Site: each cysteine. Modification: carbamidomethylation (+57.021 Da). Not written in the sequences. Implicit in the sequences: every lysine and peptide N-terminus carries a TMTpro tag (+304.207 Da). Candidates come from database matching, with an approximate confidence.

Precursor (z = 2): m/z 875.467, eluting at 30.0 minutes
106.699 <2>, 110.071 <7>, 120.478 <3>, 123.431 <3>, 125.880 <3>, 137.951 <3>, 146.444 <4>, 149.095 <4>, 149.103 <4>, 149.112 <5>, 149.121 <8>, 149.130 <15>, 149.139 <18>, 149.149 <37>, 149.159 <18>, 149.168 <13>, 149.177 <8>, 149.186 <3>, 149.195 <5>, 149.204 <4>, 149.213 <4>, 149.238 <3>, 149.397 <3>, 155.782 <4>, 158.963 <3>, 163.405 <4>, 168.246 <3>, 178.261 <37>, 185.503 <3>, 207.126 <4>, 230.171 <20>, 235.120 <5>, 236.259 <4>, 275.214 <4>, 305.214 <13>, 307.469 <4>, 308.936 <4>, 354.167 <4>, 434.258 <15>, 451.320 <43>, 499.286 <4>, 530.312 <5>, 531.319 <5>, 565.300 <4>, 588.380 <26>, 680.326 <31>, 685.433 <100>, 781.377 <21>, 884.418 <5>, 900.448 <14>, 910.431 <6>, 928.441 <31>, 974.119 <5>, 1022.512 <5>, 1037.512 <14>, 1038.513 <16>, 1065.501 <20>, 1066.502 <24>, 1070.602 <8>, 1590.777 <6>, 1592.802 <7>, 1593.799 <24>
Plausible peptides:
1) EMDTFHPHK (prob. 99%)
Elemental formula: C66[13C]14H122N16[15N]4O21S
Calculated mass: 1748.9165 Da
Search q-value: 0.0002
Taxon: Mus musculus
Precursor neutral mass: 1748.919 Da
Residues the ladder does not order: none
Fragment annotation:
mz,ion
451.320,y1
588.380,y2
685.433,y3
1070.602,y6
434.258,b1
565.300,b2
680.326,b3
781.377,b4
928.441,b5
1065.501,b6
910.431,b5-H2O
900.448,a5
1037.512,a6
207.126,internal-HP-CO
235.120,internal-HP
110.071,H immonium
305.214,intact tag
1038.513,a6 M+1
1066.502,b6 M+1

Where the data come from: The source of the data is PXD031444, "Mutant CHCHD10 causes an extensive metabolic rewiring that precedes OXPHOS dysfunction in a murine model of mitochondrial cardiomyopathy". Sample source (organism): Mus musculus. Sample conditions: material: heart. The protein sample was treated with trypsin for digestion. Instrument = Orbitrap Fusion Lumos; fragmentation = HCD.